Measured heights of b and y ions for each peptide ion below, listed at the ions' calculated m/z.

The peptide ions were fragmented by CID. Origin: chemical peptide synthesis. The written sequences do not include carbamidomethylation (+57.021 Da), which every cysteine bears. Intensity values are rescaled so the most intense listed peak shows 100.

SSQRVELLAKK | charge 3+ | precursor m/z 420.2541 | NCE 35
138.108=1 [y2++], 147.113=13 [y1], 173.626=1 [y3++]
175.071=9 [b2], 230.119=7 [b4++], 230.168=7 [y4++]
275.208=2 [y2], 279.653=4 [b5++], 286.710=18 [y5++]
303.130=1 [b3], 344.175=12 [b6++], 346.245=25 [y3]
351.231=2 [y6++], 400.717=18 [b7++], 400.766=18 [y7++]
457.259=5 [b8++], 459.231=32 [b4], 459.329=32 [y4]
478.816=18 [y8++], 492.777=2 [b9++], 542.846=100 [y9++]
556.825=6 [b10++], 558.299=7 [b5], 572.413=26 [y5]
586.362=16 [y10++], 687.342=15 [b6], 701.456=6 [y6]
800.426=9 [b7], 800.524=9 [y7], 913.510=2 [b8]
956.625=1 [y8], 984.547=2 [b9]

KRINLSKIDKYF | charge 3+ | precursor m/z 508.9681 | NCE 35
166.086=19 [y1], 229.126=2 [y3++], 285.203=2 [b2]
313.211=6 [b5++], 329.150=27 [y2], 343.181=13 [y5++]
356.727=14 [b6++], 398.287=1 [b3], 407.229=16 [y6++]
420.774=58 [b7++], 450.745=13 [y7++], 457.245=8 [y3]
477.316=28 [b8++], 512.330=2 [b4], 534.830=28 [b9++]
564.308=1 [y9++], 572.271=24 [y4], 598.877=54 [b10++]
620.850=4 [y10++], 625.414=14 [b5], 680.409=100 [b11++]
685.356=35 [y5], 698.901=6 [y11++], 712.446=16 [b6]
813.451=10 [y6], 840.541=3 [b7], 900.483=3 [y7]
953.625=4 [b8], 1013.567=1 [y8], 1068.652=2 [b9]

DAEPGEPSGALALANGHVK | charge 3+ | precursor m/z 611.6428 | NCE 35
187.071=5 [b2], 192.124=1 [y3++], 246.181=1 [y2]
313.174=1 [y6++], 316.114=13 [b3], 383.240=1 [y3]
405.235=1 [y8++], 413.167=1 [b4], 440.262=1 [y4]
470.188=1 [b5], 497.296=1 [y10++], 525.806=1 [y11++]
554.305=1 [y5], 599.231=2 [b6], 617.849=6 [y13++]
625.342=1 [y6], 682.370=1 [y14++], 696.284=1 [b7]
710.881=4 [y15++], 738.426=1 [y7], 759.407=100 [y16++]
794.374=1 [b17++], 809.463=1 [y8], 823.928=8 [y17++]
843.908=1 [b18++], 859.447=1 [y18++], 922.547=1 [y9]
993.584=1 [y10], 1024.458=1 [b11], 1095.495=1 [b12]

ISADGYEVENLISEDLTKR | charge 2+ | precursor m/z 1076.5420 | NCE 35
387.187=1 [b4], 404.262=3 [y3], 444.209=1 [b5]
517.346=18 [y4], 607.272=3 [b6], 632.373=14 [y5]
659.354=3 [y11++], 736.315=5 [b7], 761.415=9 [y6]
773.410=8 [y13++], 835.383=5 [b8], 848.447=78 [y7]
854.941=6 [y14++], 883.452=100 [y15++], 940.965=17 [y16++]
961.531=41 [y8], 964.426=6 [b9], 976.484=20 [y17++]
989.486=4 [b18++], 1020.000=7 [y18++], 1078.469=1 [b10]
1188.658=35 [y10], 1191.553=12 [b11], 1304.637=7 [b12]
1317.701=47 [y11], 1391.669=1 [b13], 1416.769=28 [y12]
1520.712=2 [b14], 1545.812=16 [y13], 1635.738=4 [b15]
1708.875=2 [y14], 1748.823=1 [b16], 1765.897=3 [y15]
1849.870=1 [b17], 1880.924=1 [y16], 1977.965=2 [b18]